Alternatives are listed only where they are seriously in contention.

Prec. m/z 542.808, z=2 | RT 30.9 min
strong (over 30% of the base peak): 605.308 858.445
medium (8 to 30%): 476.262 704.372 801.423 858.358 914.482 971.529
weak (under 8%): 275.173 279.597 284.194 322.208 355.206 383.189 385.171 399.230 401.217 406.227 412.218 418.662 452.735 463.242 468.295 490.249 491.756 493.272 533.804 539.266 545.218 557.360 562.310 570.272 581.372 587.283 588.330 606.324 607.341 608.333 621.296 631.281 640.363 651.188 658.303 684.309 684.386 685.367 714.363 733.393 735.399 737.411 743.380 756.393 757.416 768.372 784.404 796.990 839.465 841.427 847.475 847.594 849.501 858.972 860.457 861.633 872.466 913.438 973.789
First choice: LLGPVEGIMR (almost certain, 99%)
Modifications: none; Calculated mass: 1083.6111 Da; Intensity explained: 64%; Protein: cAMP-dependent protein kinase regulatory subunit (PDIGIT_LOCUS15636, A0A9W4UV48); Protein positions: 432-441; Organism: Periconia digitata; Order not shown by the fragments: G7-R10
Explained peaks:
858.445 y8
605.308 y5
971.529 y9
801.423 y7
704.372 y6
476.262 y4
401.217 y7²⁺
533.804 parent-H2O²⁺
284.194 b3
383.189 internal GPVE
784.404 y7-NH3

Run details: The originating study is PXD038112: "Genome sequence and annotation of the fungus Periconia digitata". Sample origin: Periconia digitata. Recorded for this sample: strain: Y3 (CNCM I-4278); material: mycelium. Proteins were digested with trypsin. MS instrument: timsTOF Pro.